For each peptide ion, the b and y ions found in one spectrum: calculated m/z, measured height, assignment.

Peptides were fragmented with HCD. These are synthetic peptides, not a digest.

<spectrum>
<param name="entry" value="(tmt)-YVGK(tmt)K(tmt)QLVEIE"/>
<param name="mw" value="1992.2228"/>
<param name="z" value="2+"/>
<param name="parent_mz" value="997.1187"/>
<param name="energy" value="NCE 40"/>
<mz>148.060 261.145 393.234 492.302 549.323 632.423 696.453 751.471 752.995 802.529 867.050 906.581 923.592 1087.656</mz>
<intensity>4 4 58 20 6 24 100 4 67 37 49 15 11 5</intensity>
<ion>"y1" "y2" "b1" "b2" "b3" "b5^2" "b6^2" "y9^2" "b7^2" "b8^2" "b9^2" "b4" "b10^2" "y7"</ion>
</spectrum>

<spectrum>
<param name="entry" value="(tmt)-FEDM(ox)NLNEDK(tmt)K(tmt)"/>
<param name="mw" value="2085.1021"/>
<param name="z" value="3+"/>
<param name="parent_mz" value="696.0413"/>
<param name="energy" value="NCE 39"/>
<mz>367.270 376.276 377.239 424.784 489.305 506.281 546.327 602.869 621.308 659.890 733.408 733.534 768.344 848.561 855.443 855.924 882.386 977.603 1091.646</mz>
<intensity>100 23 21 13 5 16 6 5 40 8 1 7 1 3 2 2 2 2 4</intensity>
<ion>"y2^2" "y1" "b1" "y3^2" "y4^2" "b2" "y5^2" "y6^2" "b3" "y7^2" "y8^2" "y2" "b4" "y3" "y10^2" "b10^2" "b5" "y4" "y5"</ion>
</spectrum>

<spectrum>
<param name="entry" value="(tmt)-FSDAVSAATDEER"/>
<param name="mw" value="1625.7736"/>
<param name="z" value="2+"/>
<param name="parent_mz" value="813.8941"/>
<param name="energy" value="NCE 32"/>
<mz>175.119 304.162 377.239 433.204 464.271 548.231 579.298 649.279 650.335 720.316 749.403 791.353 836.435 878.385 907.472 977.453 978.509 1048.491 1079.557 1163.517 1194.584 1250.550 1323.627 1452.669</mz>
<intensity>50 59 35 80 13 7 100 5 38 9 45 11 22 29 26 16 23 86 8 12 42 41 20 20</intensity>
<ion>"y1" "y2" "b1" "y3" "b2" "y4" "b3" "y5" "b4" "y6" "b5" "y7" "b6" "y8" "b7" "y9" "b8" "y10" "b9" "y11" "b10" "y12" "b11" "b12"</ion>
</spectrum>

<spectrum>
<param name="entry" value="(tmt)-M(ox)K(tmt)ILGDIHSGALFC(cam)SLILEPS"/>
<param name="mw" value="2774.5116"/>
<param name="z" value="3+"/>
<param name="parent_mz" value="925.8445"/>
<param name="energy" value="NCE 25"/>
<mz>106.050 203.103 332.145 445.229 566.844 691.915 735.431 799.460 856.003 929.537 1009.552 1053.068 1109.610 1132.680 1166.152 1222.694 1287.215</mz>
<intensity>4 100 7 1 6 4 1 4 9 9 4 7 25 4 45 30 81</intensity>
<ion>"y1" "y2" "y3" "y4" "b6^2" "b8^2" "b9^2" "b11^2" "b12^2" "b13^2" "b14^2" "b15^2" "b16^2" "b6" "b17^2" "b18^2" "b19^2"</ion>
</spectrum>

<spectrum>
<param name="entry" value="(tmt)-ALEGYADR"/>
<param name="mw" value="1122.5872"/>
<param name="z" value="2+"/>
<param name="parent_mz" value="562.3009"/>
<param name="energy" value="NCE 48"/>
<mz>175.119 290.146 301.207 361.183 414.291 524.246 543.334 581.268 600.355 710.310 763.419 823.394</mz>
<intensity>100 5 45 5 21 2 19 17 32 3 6 3</intensity>
<ion>"y1" "y2" "b1" "y3" "b2" "y4" "b3" "y5" "b4" "y6" "b5" "y7"</ion>
</spectrum>

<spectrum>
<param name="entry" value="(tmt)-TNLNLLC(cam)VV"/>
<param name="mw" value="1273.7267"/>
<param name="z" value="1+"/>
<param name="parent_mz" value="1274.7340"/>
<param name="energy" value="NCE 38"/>
<mz>331.218 445.261 558.345 672.388 785.472 898.556 1058.587</mz>
<intensity>19 42 31 100 44 20 9</intensity>
<ion>"b1" "b2" "b3" "b4" "b5" "b6" "b7"</ion>
</spectrum>

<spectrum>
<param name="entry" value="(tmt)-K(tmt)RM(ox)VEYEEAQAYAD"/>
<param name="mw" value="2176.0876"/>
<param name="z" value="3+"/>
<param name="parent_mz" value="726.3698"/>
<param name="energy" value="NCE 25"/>
<mz>134.045 205.082 368.145 439.182 559.841 567.241 705.894 770.416 805.934 869.964 905.482 987.014 1022.532</mz>
<intensity>4 21 10 3 1 1 2 6 12 40 100 26 1</intensity>
<ion>"y1" "y2" "y3" "y4" "b5^2" "y5" "b7^2" "b8^2" "b9^2" "b10^2" "b11^2" "b12^2" "b13^2"</ion>
</spectrum>

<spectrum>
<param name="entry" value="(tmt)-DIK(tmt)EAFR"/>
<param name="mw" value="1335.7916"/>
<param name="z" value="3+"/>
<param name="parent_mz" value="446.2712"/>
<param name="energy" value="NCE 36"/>
<mz>175.119 322.187 345.197 393.224 408.273 440.266 458.281 472.794 496.808 508.313 522.267 581.847 944.582</mz>
<intensity>73 5 36 31 32 14 9 100 62 90 8 46 1</intensity>
<ion>"y1" "y2" "b1" "y3" "b3^2" "y5^2" "b2" "b4^2" "y6^2" "b5^2" "y4" "b6^2" "b4"</ion>
</spectrum>

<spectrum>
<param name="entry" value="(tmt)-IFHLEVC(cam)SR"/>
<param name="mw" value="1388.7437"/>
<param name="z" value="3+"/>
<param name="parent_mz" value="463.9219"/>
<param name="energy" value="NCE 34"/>
<mz>175.119 262.151 314.194 343.254 370.736 382.192 422.182 435.258 450.721 490.323 521.250 524.256 627.382 650.293 763.377</mz>
<intensity>7 5 63 20 9 4 20 22 3 100 44 3 51 77 36</intensity>
<ion>"y1" "y2" "b3^2" "b1" "b4^2" "y6^2" "y3" "b5^2" "y7^2" "b2" "y4" "y8^2" "b3" "y5" "y6"</ion>
</spectrum>

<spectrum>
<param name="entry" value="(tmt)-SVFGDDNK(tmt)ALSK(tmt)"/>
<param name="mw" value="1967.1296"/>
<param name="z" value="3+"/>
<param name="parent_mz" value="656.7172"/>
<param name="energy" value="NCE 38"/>
<mz>317.202 376.276 416.271 463.308 502.847 559.869 563.339 576.392 617.382 620.361 661.361 674.895 696.880 703.406 735.387 753.422 776.940 796.938 826.475 850.414</mz>
<intensity>32 19 27 30 8 100 11 19 43 5 19 3 22 16 30 14 30 5 16 38</intensity>
<ion>"b1" "y1" "b2" "y2" "y5^2" "y6^2" "b3" "y3" "y7^2" "b4" "b8^2" "y8^2" "b9^2" "y9^2" "b5" "b10^2" "y10^2" "b11^2" "y11^2" "b6"</ion>
</spectrum>

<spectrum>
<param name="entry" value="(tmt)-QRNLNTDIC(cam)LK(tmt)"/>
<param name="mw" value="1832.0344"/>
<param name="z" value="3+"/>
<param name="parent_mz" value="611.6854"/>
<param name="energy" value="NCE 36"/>
<mz>257.669 314.690 325.199 358.229 371.232 376.276 428.254 478.777 489.360 536.291 592.833 603.342 628.373 649.390 672.848 729.390 738.414 741.457 762.474 855.500 877.501 956.547 978.549 1071.574 1092.592 1184.658 1205.676 1319.719 1344.689 1457.773</mz>
<intensity>4 5 3 2 2 32 7 3 26 100 8 4 2 41 12 4 5 2 31 3 8 1 4 19 3 3 1 2 2 1</intensity>
<ion>"b2^2" "b3^2" "y3^2" "b1" "b4^2" "y1" "b5^2" "b6^2" "y2" "b7^2" "b8^2" "y8^2" "b3" "y3" "b9^2" "b10^2" "y10^2" "b4" "y4" "b5" "y5" "b6" "y6" "b7" "y7" "b8" "y8" "y9" "b9" "b10"</ion>
</spectrum>

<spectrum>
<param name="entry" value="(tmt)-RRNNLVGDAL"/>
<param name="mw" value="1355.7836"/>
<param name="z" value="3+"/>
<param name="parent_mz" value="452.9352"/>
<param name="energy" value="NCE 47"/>
<mz>132.102 193.639 203.139 271.690 328.711 385.733 386.271 442.275 486.267 491.809 520.320 577.833 770.458</mz>
<intensity>100 4 14 12 18 91 5 25 2 9 28 32 4</intensity>
<ion>"y1" "b1^2" "y2" "b2^2" "b3^2" "b4^2" "b1" "b5^2" "y9^2" "b6^2" "b7^2" "b8^2" "b4"</ion>
</spectrum>